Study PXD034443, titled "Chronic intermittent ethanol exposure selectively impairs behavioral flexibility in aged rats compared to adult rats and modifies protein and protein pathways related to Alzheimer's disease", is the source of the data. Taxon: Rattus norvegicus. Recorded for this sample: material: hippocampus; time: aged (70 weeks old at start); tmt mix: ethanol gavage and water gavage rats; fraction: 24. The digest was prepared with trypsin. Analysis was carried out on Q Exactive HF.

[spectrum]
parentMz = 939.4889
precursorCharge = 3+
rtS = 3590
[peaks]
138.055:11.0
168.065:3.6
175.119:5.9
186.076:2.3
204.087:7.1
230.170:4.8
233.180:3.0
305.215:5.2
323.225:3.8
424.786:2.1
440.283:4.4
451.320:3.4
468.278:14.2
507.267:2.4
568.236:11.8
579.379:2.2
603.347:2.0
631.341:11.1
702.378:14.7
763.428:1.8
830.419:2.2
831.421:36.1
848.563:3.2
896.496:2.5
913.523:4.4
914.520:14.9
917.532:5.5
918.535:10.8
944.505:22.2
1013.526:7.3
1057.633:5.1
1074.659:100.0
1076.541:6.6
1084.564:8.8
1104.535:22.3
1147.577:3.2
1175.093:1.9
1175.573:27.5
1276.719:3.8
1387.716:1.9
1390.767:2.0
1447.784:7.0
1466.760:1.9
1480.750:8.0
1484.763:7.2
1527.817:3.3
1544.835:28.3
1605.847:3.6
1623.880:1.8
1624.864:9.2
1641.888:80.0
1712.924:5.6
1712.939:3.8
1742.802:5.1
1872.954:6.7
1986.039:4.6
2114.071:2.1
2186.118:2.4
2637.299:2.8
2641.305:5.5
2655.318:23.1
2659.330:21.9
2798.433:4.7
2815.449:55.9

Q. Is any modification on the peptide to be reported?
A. Yes, the peptide bears a TMTpro tag on the N-terminus, carbamidomethylation on C6 and a TMTpro tag on K18.

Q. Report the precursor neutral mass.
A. 2815.445 Da, which is the difference m/z − 1.00728 multiplied by 3.

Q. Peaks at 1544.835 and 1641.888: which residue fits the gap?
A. The gap amounts to 97.053; the matching residue is proline (P) at residue mass 97.053.

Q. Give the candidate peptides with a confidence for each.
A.
1) [+304.2071]-YYAELC[+57.0215]APPGNSDPEQLK[+304.2071]R | 0.99

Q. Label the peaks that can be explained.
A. 1074.66 is y6; 1641.89 is y12; 831.42 is b4; 1544.84 is y11; 1175.57 is b7; 1104.54 is b6; 944.51 is b5; 702.38 is b3; 468.28 is b1; 568.24 is internal PPGNSD; 631.34 is b2; 1624.86 is y12-NH3; 1084.56 is y17-H2O++; 1447.78 is y10; 1872.95 is y14; 1076.54 is a6; 175.12 is y1; 1712.92 is y13; 305.22 is whole tag; 1742.80 is b13; 1057.63 is y6-NH3; 1986.04 is y15; 440.28 is a1; 1276.72 is y8; 1527.82 is y11-NH3; 1147.58 is a7; 848.56 is y4; 2186.12 is y17; 424.79 is y4++; 603.35 is a2; 1390.77 is y9; 1175.09 is y18++; 1623.88 is y12-H2O

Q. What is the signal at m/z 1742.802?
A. Assignment for m/z 1742.802: b13, i.e. the first 13 residues (YYAELCAPPGNSD), charge 1+.

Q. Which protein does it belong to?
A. Phosphoglucomutase 2 (Pgm2, F7FLB2), residues 599 to 617.

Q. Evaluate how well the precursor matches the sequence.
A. A theoretical m/z of 939.4893 puts the error at -0.4 ppm.